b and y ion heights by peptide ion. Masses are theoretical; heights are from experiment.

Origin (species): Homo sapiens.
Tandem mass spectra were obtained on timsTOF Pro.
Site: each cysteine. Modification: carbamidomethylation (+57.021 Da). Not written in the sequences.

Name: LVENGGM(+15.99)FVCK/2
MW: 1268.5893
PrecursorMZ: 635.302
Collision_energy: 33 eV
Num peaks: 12
307.143 33 y(2)
342.202 10 b(3)
406.212 47 y(3)
456.245 52 b(4)
513.267 50 b(5)
553.280 53 y(4)
700.316 58 y(5)
814.359 100 y(7)
864.392 51 b(8)
928.402 66 y(8)
1057.444 47 y(9)
1156.513 11 y(10)

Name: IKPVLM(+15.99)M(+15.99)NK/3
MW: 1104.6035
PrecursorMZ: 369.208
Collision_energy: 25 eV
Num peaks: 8
408.191 57 y(3)
432.720 100 y(7)^2
438.307 43 b(4)
551.392 75 b(5)
555.227 56 y(4)
668.311 74 y(5)
767.379 56 y(6)
864.432 42 y(7)

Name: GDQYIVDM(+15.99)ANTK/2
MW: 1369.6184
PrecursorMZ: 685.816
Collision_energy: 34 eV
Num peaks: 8
301.114 56 b(3)
362.203 47 y(3)
464.178 82 b(4)
676.330 35 b(6)
695.303 51 y(6)
794.371 100 y(7)
907.455 22 y(8)
1070.519 39 y(9)

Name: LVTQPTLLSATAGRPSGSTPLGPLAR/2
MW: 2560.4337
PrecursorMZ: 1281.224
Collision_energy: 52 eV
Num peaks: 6
213.160 77 b(2)
442.266 100 b(4)
723.451 30 y(7)
968.552 47 y(10)
1152.637 63 y(12)
1308.738 12 y(13)

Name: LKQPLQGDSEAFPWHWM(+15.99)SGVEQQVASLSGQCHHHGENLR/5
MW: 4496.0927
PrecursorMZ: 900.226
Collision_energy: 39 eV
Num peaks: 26
363.188 36 y(6)^2
402.246 88 y(3)
467.298 64 b(4)
500.247 100 y(8)^2
584.304 75 b(11)^2
588.310 67 y(5)
657.838 75 b(12)^2
708.440 49 b(6)
716.318 75 y(12)^2
725.369 13 y(6)
772.860 99 y(13)^2
799.404 37 b(14)^2
816.376 55 y(14)^2
851.895 67 y(15)^2
862.428 53 y(7)
867.934 79 b(15)^2
901.429 32 y(16)^2
965.458 91 y(17)^2
999.487 88 y(8)
1106.518 38 b(19)^2
1143.543 88 y(20)^2
1156.052 76 b(20)^2
1159.517 30 y(9)
1172.054 28 y(21)^2
1314.669 30 b(12)
1348.632 38 b(23)^2

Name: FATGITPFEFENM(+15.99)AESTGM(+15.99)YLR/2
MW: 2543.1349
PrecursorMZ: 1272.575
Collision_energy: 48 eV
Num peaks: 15
320.160 56 b(3)
451.266 39 y(3)
490.266 76 b(5)
591.314 100 b(6)
598.302 20 y(4)
655.323 32 y(5)
756.371 25 y(6)
835.435 48 b(8)
843.403 30 y(7)
964.477 37 b(9)
1043.483 23 y(9)
1240.589 50 b(11)
1304.561 22 y(11)
1572.704 32 b(14)
1580.672 19 y(13)

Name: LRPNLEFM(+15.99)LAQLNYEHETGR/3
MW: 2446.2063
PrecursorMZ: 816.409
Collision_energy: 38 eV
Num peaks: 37
232.140 84 y(2)
270.192 52 b(2)
300.148 62 y(5)^2
333.188 42 y(3)
364.670 64 y(6)^2
435.745 81 b(7)^2
446.201 89 y(7)^2
462.231 62 y(4)
503.223 44 y(8)^2
509.263 100 b(8)^2
559.765 40 y(9)^2
565.805 38 b(9)^2
594.372 25 b(5)
599.290 69 y(5)
601.324 37 b(10)^2
623.794 43 y(10)^2
659.313 50 y(11)^2
665.353 31 b(11)^2
715.855 17 y(12)^2
721.895 41 b(12)^2
723.415 47 b(6)
728.332 36 y(6)
860.448 43 b(14)^2
870.483 34 b(7)
891.396 43 y(7)
924.969 30 b(15)^2
1005.438 16 y(8)
1017.519 25 b(8)
1058.020 33 b(17)^2
1089.518 9 y(18)^2
1118.522 28 y(9)
1130.603 22 b(9)
1201.640 23 b(10)
1246.581 15 y(10)
1317.618 26 y(11)
1430.702 40 y(12)
1442.782 26 b(12)

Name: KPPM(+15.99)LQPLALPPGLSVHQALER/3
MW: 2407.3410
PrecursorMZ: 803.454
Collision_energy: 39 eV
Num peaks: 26
404.723 35 b(7)^2
417.246 28 y(3)
461.265 26 b(8)^2
470.254 14 y(8)^2
488.283 43 y(4)
496.784 36 b(9)^2
526.796 22 y(9)^2
583.327 25 b(5)
601.852 52 b(11)^2
603.833 32 y(11)^2
616.341 5 y(5)
652.359 100 y(12)^2
708.902 44 y(13)^2
711.386 23 b(6)
753.400 33 y(6)
852.469 41 y(7)
897.011 14 b(17)^2
921.523 19 b(8)
939.501 5 y(8)
992.560 21 b(9)
1105.644 20 b(10)
1109.606 29 y(10)
1117.622 29 b(21)^2
1206.659 11 y(11)
1303.712 42 y(12)
1469.855 10 b(14)

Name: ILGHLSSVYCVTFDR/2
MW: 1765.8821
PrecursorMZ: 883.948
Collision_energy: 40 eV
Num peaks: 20
227.175 45 b(2)
290.146 39 y(2)
421.256 100 b(4)
437.214 55 y(3)
534.340 57 b(5)
538.262 32 y(4)
621.372 48 b(6)
637.330 59 y(5)
708.404 36 b(7)
797.361 29 y(6)
807.472 33 b(8)
960.424 30 y(7)
970.536 27 b(9)
1059.493 31 y(8)
1130.566 15 b(10)
1146.525 16 y(9)
1229.635 8 b(11)
1233.557 59 y(10)
1346.641 36 y(11)
1483.700 9 y(12)